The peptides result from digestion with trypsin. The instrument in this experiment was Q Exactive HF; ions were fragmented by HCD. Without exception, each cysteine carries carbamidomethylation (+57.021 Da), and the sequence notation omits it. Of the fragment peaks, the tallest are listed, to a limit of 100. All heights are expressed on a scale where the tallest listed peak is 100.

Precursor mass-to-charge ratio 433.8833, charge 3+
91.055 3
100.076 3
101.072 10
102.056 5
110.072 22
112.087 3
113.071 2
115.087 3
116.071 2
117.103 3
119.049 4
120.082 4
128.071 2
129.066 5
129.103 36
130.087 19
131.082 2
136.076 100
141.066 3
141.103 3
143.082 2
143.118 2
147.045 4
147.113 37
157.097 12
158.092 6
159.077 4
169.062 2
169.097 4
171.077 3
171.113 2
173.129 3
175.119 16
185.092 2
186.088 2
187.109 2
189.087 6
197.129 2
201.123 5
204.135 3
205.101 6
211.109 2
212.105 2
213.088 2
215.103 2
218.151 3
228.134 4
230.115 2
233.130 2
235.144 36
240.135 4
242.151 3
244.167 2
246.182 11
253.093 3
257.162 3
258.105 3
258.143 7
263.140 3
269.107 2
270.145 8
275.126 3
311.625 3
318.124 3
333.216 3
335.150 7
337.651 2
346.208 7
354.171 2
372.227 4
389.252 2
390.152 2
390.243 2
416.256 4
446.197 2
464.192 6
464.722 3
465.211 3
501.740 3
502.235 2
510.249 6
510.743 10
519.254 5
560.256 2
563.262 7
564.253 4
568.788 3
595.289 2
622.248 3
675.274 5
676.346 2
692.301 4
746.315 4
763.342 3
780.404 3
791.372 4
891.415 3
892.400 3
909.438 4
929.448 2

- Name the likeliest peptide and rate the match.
  YVQEYRN(+0.98)AQK
Match confidence: 95%

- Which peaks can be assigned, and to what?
  101.072 (immonium Q); 102.056 (immonium E); 112.087 (immonium R-NH3); 129.103 (y1-H2O); 130.087 (y1-NH3); 136.076 (immonium Y); 147.113 (y1); 228.134 (internal-VQ); 235.144 (a2); 257.162 (y2-H2O); 258.143 (y2-NH3); 263.140 (b2); 346.208 (y3); 502.235 (b4-H2O); 510.249 (y8-H2O^2+); 510.743 (y8-NH3^2+); 519.254 (y8^2+); 568.788 (y9^2+); 780.404 (y6); 909.438 (y7)

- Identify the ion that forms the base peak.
  What appears at m/z 136.076 is immonium Y, namely the immonium ion of tyrosine.

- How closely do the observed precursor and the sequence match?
  The expected m/z is 433.8824, making the error +2.0 ppm.

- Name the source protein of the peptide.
  Large ribosomal subunit protein uL30 (rpl-7, O01802, Caenorhabditis elegans), residues 53 to 62.

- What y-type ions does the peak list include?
  y1, y3, y6, y7, y8 and y9.